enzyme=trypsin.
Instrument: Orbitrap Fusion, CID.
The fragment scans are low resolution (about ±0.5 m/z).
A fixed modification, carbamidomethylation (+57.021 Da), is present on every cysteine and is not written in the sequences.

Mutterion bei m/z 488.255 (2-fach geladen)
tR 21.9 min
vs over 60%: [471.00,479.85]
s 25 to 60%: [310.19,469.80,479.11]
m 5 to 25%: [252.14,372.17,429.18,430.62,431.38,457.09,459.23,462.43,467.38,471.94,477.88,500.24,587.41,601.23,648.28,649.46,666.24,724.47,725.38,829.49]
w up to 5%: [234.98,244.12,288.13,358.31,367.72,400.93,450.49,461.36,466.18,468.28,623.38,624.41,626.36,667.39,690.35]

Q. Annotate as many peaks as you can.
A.
* 310.19 = y2+
* 623.38 = y5+
* 724.47 = y6+
* 431.38 = y7++
* 252.14 = b2+
* 666.24 = b6+
* 829.49 = b7+
* 234.98 = b2-NH3+
* 648.28 = b6-H2O+
* 649.46 = b6-NH3+
* 479.11 = precursor-H2O++
* 667.39 = b6+ isotope
* 725.38 = y6+ isotope

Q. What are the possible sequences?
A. NHTALEYK
Assignment confidence: firm
Competing matches: -

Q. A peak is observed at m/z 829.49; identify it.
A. The signal at m/z 829.49 corresponds to b7+, namely the first 7 residues (NHTALEY), charge 1+.

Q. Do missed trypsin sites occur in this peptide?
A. No, none.

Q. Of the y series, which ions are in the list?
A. y2, y5, y6 and y7.

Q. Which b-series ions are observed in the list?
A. b2, b6 and b7.